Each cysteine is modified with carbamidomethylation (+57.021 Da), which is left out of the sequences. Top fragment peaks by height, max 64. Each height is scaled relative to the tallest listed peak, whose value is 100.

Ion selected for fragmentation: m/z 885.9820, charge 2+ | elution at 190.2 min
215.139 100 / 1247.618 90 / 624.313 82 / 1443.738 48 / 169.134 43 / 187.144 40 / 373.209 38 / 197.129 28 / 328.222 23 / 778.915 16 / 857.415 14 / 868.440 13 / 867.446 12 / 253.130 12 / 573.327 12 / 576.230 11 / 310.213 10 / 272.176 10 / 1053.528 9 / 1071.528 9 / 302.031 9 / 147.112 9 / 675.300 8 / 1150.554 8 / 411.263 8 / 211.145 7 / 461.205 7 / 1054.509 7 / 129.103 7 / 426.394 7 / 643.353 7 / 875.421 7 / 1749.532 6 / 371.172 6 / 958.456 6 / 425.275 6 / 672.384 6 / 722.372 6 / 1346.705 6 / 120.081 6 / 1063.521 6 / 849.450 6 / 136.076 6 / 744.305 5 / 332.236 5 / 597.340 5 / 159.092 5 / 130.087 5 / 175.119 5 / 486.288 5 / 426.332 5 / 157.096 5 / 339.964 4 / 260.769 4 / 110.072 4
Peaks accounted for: 147.112 y1 +K, 373.209 y3 +PE, 486.288 y4 +I, 573.327 y5 +S, 672.384 y6 +V, 1063.521 y9 +FED, 1150.554 y10 +S, 1247.618 y11 +P, 624.313 y11(2+), 1346.705 y12 +V, 1443.738 y13 +P, 722.372 y13(2+), 778.915 y14(2+) +L, 215.139 b2 +TL, 328.222 b3 +L, 425.275 b4 +P, 129.103 y1-18, 130.087 y1-17, 197.129 b2-18, 310.213 b3-18, 187.144 a2, 211.145 internal LP, 461.205 internal PSFE, 576.230 internal PSFED, 675.300 internal PSFEDV, 120.081 imm. F
Match: TLLPVPSFEDVSIPEK
Estimated confidence: 99%
Mods: none; Chemical formula: C82H131N17O26; Theoretical neutral mass: 1769.9451 Da; Error: +2.4 ppm; Matched intensity: 71%; Cleavages seen: 11 of 15; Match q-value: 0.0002; Protein's organism: Homo sapiens; Precursor neutral mass: 1769.949 Da; Residues whose order the peaks leave open: T1-L2, F8-D10, P14-E15

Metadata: The sample was sourced from Homo sapiens. Recorded for this sample: run type: pooled QC; method: Q Exactive HF-X, label-free data-dependent acquisition, unfractionated. Protein digestion was performed with trypsin. The fragments were produced by HCD.